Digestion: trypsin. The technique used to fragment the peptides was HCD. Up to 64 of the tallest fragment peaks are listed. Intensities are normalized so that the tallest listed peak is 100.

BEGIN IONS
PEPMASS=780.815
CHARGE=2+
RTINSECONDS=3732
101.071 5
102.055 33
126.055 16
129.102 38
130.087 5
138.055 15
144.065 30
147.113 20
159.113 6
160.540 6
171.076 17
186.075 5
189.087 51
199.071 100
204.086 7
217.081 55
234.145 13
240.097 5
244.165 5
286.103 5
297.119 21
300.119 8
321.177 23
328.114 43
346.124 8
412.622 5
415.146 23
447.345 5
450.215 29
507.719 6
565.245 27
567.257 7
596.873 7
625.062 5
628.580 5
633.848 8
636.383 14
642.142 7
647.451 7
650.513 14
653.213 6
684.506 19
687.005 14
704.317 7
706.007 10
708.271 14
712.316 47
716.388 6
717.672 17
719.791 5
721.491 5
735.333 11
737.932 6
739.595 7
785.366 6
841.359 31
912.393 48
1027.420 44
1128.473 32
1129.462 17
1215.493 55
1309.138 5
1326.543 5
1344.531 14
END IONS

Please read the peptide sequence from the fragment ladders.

Charge 2+ and m/z 780.815 put the neutral mass of the precursor at 1559.615 Da.

Reading from the C-terminal end, the y series starts at water plus a proton (19.018):
y1 147.113: +128.095 = K
y2 234.145: +87.032 = S
y3 321.177: +87.032 = S
y4 450.215: +129.038 = E
y5 565.245: +115.030 = D
y6 712.316: +147.071 = F
y7 841.359: +129.043 = E
y8 912.393: +71.034 = A
y9 1027.420: +115.027 = D
y10 1128.473: +101.053 = T
y11 1215.493: +87.020 = S
y12 1344.531: +129.038 = E
Last y ion to whole peptide (MH+): 216.09 = a gap that fits D + T, or E + S (order open)

b series read N-terminus first; origin at a proton (1.007):
b2 217.081: +216.074 = a gap that fits D + T, or E + S (order open)
b3 346.124: +129.043 = E

Partial sequence: [216.074]ESTDAEFDESSK.

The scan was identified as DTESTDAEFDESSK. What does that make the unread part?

- DT: calculated 216.075, observed 216.074
Whole peptide: calculated 1559.611 Da, measured 1559.615.

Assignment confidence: 99%
Annotated peaks:
mz,ion
102.06,immonium E
129.10,y1-H2O
130.09,y1-NH3
147.11,y1
189.09,a2
199.07,b2-H2O
217.08,b2
234.15,y2
321.18,y3
328.11,b3-H2O
346.12,b3
415.15,b4-H2O
450.22,y4
565.25,y5
712.32,y6
841.36,y7
912.39,y8
1027.42,y9
1128.47,y10
1215.49,y11
1326.54,y12-H2O
1344.53,y12